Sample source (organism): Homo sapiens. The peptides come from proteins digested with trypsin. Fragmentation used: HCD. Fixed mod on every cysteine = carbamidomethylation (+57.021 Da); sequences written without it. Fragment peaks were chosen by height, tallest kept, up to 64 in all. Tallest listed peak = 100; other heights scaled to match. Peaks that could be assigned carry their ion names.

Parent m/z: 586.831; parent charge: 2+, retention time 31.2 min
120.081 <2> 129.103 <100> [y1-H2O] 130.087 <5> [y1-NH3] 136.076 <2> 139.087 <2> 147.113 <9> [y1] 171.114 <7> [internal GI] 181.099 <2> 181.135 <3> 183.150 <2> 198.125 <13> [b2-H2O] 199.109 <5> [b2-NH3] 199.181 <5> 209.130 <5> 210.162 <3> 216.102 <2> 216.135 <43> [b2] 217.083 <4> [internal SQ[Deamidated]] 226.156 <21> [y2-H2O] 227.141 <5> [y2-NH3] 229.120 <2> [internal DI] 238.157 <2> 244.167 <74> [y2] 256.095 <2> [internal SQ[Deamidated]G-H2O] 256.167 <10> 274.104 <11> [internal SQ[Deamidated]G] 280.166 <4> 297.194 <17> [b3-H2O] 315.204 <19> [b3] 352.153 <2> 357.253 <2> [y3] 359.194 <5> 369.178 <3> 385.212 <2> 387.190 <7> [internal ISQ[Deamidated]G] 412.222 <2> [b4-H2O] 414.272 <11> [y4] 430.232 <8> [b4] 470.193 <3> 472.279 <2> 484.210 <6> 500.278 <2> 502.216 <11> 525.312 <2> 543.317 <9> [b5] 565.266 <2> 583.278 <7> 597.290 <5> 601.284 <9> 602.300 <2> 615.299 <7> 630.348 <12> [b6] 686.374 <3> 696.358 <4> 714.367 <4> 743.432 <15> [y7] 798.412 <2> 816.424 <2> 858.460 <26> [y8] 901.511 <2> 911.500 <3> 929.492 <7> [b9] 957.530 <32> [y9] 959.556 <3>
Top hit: SKVDISQ[Deamidated]GIPK
Probability correct: 0.99
Mods: deamidation on Q7 | Molecular formula: C51H89N13O18 | Bond coverage: 9 of 10 | Protein match: 60S ribosomal export protein NMD3 (NMD3, Q96D46) | Precursor neutral mass: 1171.647 Da | Residues whose order the peaks leave open: S1-K2